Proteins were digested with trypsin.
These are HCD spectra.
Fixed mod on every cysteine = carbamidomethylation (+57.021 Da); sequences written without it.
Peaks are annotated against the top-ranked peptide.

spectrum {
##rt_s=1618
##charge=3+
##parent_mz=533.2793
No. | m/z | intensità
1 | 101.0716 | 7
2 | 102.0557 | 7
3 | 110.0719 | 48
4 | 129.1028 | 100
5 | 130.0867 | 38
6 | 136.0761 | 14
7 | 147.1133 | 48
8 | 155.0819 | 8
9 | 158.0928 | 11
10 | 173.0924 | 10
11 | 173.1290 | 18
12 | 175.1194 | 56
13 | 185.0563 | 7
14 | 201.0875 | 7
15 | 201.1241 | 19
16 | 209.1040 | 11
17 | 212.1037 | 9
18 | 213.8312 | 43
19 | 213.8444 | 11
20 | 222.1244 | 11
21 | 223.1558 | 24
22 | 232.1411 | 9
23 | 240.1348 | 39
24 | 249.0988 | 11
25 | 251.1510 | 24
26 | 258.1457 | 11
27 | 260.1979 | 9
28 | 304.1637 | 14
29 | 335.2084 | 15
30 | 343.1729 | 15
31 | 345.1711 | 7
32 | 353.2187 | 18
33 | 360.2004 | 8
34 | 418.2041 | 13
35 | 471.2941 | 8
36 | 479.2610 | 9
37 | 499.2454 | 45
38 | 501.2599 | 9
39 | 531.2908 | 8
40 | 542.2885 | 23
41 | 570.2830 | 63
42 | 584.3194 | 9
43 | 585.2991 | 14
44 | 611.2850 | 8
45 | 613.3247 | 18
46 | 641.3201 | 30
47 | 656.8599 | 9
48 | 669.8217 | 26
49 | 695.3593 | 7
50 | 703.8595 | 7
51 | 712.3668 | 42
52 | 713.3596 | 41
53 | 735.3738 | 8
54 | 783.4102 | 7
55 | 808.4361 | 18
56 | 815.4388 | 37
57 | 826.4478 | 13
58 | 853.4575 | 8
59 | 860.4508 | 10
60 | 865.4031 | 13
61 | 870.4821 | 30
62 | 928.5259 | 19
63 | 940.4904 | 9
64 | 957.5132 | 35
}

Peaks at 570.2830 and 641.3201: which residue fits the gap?
Spacing 71.0371 -> alanine (A), residue mass 71.0371.

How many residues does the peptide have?
16 residues in total.

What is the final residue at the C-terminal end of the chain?
Lysine [K].

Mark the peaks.
147.1133 y1; 260.1979 y2; 471.2941 y4; 870.4821 y8; 957.5132 y9; 479.2610 y9^2+; 345.1711 b3; 499.2454 b5; 570.2830 b6; 641.3201 b7; 669.8217 b14^2+; 129.1028 y1-18; 130.0867 y1-17; 853.4575 y8-17; 940.4904 y9-17; 712.3668 y15-18^2+; 542.2885 a6; 613.3247 a7; 212.1037 int(GPG); 343.1729 int(GER); 102.0557 immonium E

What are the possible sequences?
RMGPGAASGGERPNLK, probability 0.99

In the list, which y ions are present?
y1, y2, y4, y8 and y9.

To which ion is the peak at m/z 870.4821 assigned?
m/z 870.4821 = y8; the last 8 residues (GGERPNLK), charge 1+.

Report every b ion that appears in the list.
b3, b5, b6, b7 and b14.

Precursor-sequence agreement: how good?
By calculation the m/z is 533.2791, which means an error of +0.4 ppm.